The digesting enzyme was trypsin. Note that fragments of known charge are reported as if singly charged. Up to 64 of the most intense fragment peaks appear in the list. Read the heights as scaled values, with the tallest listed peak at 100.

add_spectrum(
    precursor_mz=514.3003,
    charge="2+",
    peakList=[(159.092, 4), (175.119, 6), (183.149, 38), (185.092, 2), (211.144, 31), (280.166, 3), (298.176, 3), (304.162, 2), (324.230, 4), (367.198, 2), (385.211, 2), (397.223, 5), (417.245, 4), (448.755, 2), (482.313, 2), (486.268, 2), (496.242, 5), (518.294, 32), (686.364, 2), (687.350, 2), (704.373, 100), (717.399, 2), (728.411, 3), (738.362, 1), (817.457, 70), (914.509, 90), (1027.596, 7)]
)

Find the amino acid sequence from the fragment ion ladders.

Precursor (2+) at m/z 514.3003: neutral mass 1026.586 Da.

y series, C-terminal end first, starting from the mass of water plus a proton (19.018):
y1 175.119: +156.101 = R
y2 304.162: +129.043 = E
y3 417.245: +113.083 = L/I
y4 518.294: +101.049 = T
y5 704.373: +186.079 = W
y6 817.457: +113.084 = L/I
y7 914.509: +97.052 = P
What is left from the last y ion to MH+: 113.08 = L/I

We read the b series from the N-terminus, starting from a proton (1.007):
b2 211.144: +210.137 = possibly L/I + P
b3 324.230: +113.086 = L/I

Sequence matched: LPLWTLER (theoretical mass 1026.586 Da). These steps cannot tell L from I.

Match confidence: 99%
Fragment ions:
m/z 175.119: y1
m/z 304.162: y2
m/z 417.245: y3
m/z 518.294: y4
m/z 704.373: y5
m/z 817.457: y6
m/z 914.509: y7
m/z 211.144: b2
m/z 324.230: b3
m/z 686.364: y5-H2O
m/z 687.350: y5-NH3
m/z 448.755: y7-H2O++
m/z 183.149: a2
m/z 1027.596: precursor
m/z 397.223: PLW internal
m/z 159.092: Imm-W